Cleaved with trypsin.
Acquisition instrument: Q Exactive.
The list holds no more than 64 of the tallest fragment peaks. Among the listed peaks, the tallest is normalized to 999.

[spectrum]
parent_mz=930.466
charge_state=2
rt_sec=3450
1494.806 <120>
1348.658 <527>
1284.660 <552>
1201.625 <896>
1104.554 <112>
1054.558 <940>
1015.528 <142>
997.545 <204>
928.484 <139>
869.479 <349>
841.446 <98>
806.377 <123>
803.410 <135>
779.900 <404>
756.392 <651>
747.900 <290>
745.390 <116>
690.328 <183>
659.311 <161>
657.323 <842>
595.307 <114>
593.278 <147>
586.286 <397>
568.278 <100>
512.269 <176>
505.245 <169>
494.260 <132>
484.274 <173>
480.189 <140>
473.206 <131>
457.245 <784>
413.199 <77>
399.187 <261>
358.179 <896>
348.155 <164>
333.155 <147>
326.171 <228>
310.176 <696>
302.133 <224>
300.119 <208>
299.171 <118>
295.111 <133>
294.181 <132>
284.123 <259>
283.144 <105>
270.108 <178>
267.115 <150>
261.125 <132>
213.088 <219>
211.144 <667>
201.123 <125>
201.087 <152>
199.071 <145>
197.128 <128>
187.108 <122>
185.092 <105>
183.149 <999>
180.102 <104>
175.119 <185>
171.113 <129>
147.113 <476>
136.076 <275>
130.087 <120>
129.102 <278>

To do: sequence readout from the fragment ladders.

The precursor at m/z 930.466, charge 2+, has a neutral mass of 1858.917 Da.

From the C-terminus, the y series, with water plus one proton (19.018) as its origin:
y1 147.113: +128.095 = K
y2 310.176: +163.063 = Y
y3 457.245: +147.069 = F
y4 586.286: +129.041 = E
y5 657.323: +71.037 = A
y6 756.392: +99.069 = V
y7 869.479: +113.087 = L/I
y8 997.545: +128.066 = Q
y9 1054.558: +57.013 = G
y10 1201.625: +147.067 = F
y11 1348.658: +147.033 = M(+15.99)
Taking the last y ion from MH+ leaves 511.27 = a stretch that the mass alone does not identify

b ions in order from the N-terminus, measured from a proton (1.007):
b2 187.108: +186.101 = a gap that could be S + V
b3 302.133: +115.025 = D
b4 399.187: +97.054 = P
b5 512.269: +113.082 = L/I
b6 659.311: +147.042 = M(+15.99)
b7 806.377: +147.066 = F
b ion 1104.554: +298.177 = a stretch that the mass alone does not identify

The steps fix [186.101]DPLM(+15.99)FGQLVAEFYK, where a mass stands for residues that they leave open. Any L could be I.

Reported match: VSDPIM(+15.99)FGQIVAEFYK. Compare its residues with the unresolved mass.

The gap of 186.101 is VS, calculated 186.100.
Whole peptide: calculated 1858.918 Da, measured 1858.917.

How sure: 99%
Peak identities: 183.149 (internal-PI-CO) | 1054.558 (y9) | 358.179 (internal-PIM(+15.99)) | 1201.625 (y10) | 657.323 (y5) | 457.245 (y3) | 310.176 (y2) | 211.144 (internal-PI) | 756.392 (y6) | 1284.660 (y11-CH4SO) | 1348.658 (y11) | 147.113 (y1) | 779.900 (y13++) | 586.286 (y4) | 869.479 (y7) | 747.900 (y13-CH4SO++) | 129.102 (y1-H2O) | 136.076 (imm Y) | 399.187 (b4) | 284.123 (b3-H2O) | 326.171 (internal-DPI) | 302.133 (b3) | 213.088 (internal-DP) | 300.119 (internal-SDP) | 997.545 (y8) | 690.328 (internal-PIM(+15.99)FGQ) | 512.269 (b5) | 484.274 (a5) | 505.245 (internal-PIM(+15.99)F) | 348.155 (internal-AEF) | 659.311 (b6) | 201.087 (internal-AE) | 267.115 (internal-M(+15.99)F-CO) | 333.155 (internal-FGQ) | 480.189 (internal-M(+15.99)FGQ) | 295.111 (internal-M(+15.99)F) | 261.125 (internal-IM(+15.99)) | 494.260 (b5-H2O) | 473.206 (internal-DPIM(+15.99)) | 171.113 (internal-VA) | 806.377 (b7) | 187.108 (b2) | 130.087 (y1-NH3) | 1494.806 (y13-CH4SO) | 299.171 (internal-GQI) | 595.307 (b6-CH4SO) | 1104.554 (b10) | 185.092 (internal-DP-CO) | 568.278 (y4-H2O)